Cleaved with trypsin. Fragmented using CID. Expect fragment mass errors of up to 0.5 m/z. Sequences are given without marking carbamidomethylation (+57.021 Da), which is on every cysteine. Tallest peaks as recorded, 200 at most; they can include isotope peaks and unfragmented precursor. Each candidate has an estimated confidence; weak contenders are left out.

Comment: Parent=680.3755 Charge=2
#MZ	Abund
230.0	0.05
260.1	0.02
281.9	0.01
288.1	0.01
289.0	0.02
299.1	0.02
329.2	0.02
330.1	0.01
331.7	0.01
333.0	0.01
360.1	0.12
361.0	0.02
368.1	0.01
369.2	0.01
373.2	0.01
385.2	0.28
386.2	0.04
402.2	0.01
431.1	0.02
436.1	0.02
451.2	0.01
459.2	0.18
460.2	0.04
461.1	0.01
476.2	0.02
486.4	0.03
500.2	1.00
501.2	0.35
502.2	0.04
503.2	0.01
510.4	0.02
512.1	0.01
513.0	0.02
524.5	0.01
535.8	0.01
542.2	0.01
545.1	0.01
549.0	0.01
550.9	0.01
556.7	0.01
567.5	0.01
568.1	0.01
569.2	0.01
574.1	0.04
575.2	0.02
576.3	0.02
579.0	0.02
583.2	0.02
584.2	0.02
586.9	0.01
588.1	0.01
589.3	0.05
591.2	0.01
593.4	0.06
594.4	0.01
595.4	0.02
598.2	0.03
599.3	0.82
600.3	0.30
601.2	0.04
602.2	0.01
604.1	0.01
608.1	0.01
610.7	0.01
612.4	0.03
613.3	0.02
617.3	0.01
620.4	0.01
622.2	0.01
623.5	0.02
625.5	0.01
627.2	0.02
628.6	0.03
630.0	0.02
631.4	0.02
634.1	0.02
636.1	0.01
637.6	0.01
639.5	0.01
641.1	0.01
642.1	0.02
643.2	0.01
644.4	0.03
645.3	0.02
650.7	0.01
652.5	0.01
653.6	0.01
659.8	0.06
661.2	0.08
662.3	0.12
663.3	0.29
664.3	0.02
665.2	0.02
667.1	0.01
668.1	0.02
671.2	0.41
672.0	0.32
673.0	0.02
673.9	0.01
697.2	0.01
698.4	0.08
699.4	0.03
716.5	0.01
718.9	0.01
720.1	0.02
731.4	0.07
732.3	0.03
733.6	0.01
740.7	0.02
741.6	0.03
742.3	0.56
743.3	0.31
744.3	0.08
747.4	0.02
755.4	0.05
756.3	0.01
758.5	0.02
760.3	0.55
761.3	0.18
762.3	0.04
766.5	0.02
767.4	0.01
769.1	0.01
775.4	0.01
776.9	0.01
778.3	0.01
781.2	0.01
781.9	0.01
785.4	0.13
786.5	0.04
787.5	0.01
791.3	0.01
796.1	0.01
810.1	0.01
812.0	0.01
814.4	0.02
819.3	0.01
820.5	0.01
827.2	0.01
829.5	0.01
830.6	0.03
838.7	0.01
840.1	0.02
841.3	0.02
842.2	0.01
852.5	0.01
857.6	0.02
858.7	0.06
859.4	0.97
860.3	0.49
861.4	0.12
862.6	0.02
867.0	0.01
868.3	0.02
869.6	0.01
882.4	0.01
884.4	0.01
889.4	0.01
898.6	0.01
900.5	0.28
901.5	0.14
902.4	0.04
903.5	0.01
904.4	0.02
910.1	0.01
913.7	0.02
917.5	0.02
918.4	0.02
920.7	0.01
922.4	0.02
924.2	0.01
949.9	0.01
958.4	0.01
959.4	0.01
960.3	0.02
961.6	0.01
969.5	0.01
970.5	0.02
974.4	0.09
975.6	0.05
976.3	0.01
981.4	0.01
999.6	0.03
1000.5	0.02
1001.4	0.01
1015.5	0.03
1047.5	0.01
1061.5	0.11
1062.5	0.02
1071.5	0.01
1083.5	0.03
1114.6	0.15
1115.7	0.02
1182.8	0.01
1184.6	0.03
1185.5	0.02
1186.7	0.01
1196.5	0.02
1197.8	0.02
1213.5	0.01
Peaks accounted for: y2 +LK 260.1 | y4 +LL 486.4 | y6 +MN 731.4 | y7 +W 917.5 | y7++ 459.2 | y8 +G 974.4 | y9 +S 1061.5 | b7 760.3 | y7-NH3 900.5 | b7-H2O 742.3 | b9-NH3 970.5 | b10-NH3 1083.5 | p-H2O++ 671.2 | b7-H2O isotope 743.3 | b7 isotope 761.3 | y7-NH3 isotope 901.5 | y8 isotope 975.6 | y9 isotope 1062.5
Hits:
1. QGISGWMNLLLK | high, 98%
Modified residues: none
Formula: C62H102N16O16S
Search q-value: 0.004
Observed mass: 1358.736 Da
Order taken from the database: Q1-I3, L11-K12